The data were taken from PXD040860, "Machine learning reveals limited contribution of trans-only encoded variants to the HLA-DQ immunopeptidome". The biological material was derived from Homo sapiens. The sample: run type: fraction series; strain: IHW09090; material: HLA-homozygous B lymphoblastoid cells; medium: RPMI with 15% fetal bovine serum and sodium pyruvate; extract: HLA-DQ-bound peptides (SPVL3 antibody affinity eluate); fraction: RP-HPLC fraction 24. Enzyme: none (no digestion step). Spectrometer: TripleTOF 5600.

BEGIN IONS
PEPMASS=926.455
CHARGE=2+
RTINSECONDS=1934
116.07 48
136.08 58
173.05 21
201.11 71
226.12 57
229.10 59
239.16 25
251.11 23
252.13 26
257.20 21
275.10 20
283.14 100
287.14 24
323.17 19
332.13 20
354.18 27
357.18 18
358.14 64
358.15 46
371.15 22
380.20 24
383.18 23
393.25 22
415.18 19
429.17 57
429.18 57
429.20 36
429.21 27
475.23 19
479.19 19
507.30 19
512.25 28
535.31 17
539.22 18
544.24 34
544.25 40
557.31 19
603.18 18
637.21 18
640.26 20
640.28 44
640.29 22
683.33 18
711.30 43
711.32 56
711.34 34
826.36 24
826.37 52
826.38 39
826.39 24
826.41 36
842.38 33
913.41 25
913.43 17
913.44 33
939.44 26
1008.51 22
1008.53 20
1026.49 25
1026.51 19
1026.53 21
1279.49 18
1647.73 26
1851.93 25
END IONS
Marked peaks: y1 116.07; b2 173.05; b4 415.18; y4-18 429.18; y5 544.24; y7-18 711.32; y8 826.38; b9 842.38; b10 913.43; y9 939.44; b11-18 1008.51; b11 1026.51
Best candidate: GDEIGLDAAALPGQPMEAP - very likely
Mods: none | Elemental formula: C79H126N20O29S | Theoretical neutral mass: 1850.8720 Da | Neutral mass: 1850.895 Da